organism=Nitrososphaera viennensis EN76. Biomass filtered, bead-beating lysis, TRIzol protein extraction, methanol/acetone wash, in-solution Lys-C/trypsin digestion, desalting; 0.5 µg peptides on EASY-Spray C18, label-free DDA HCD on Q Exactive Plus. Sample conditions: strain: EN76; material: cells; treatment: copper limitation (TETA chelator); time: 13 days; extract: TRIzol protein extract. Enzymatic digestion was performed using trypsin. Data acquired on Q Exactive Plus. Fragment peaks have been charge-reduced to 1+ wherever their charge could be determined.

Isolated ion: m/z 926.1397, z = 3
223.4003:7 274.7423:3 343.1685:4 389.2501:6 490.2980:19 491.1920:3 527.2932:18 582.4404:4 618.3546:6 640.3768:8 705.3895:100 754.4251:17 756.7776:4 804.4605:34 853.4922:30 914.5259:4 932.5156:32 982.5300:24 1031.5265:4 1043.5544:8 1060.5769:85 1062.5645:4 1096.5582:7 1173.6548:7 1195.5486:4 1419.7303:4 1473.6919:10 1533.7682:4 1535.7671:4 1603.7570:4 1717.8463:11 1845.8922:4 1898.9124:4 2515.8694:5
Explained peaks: {"389.25": "y3 +TLR", "490.30": "y4 +T", "618.35": "y5 +Q", "705.39": "y6 +S", "804.46": "y7 +V", "932.52": "y8 +Q", "1060.58": "y9 +Q", "1173.65": "y10 +I", "1419.73": "y12 +DM", "1533.77": "y13 +N", "343.17": "b3 +ARD", "527.29": "b5 +AI", "640.38": "b6 +L", "754.43": "b7 +N", "853.49": "b8 +V", "982.53": "b9 +E", "1096.56": "b10 +N", "1603.76": "b14", "1043.55": "y9-NH3", "491.19": "int(NFND)"}
Match: ARDAILNVENFNDMIQQVSQTTLR (99%)
Chemical formula: C117H194N36O40S
Precursor error: -0.0 ppm
Intensity explained: 86%
From protein: Stomatin-like protein (NVIE_014050, A0A060HG84)
Position in protein: 136-159
Protein's organism: Nitrososphaera viennensis
Residues whose order the peaks leave open: A1-D3, A4-I5, D13-M14, T22-R24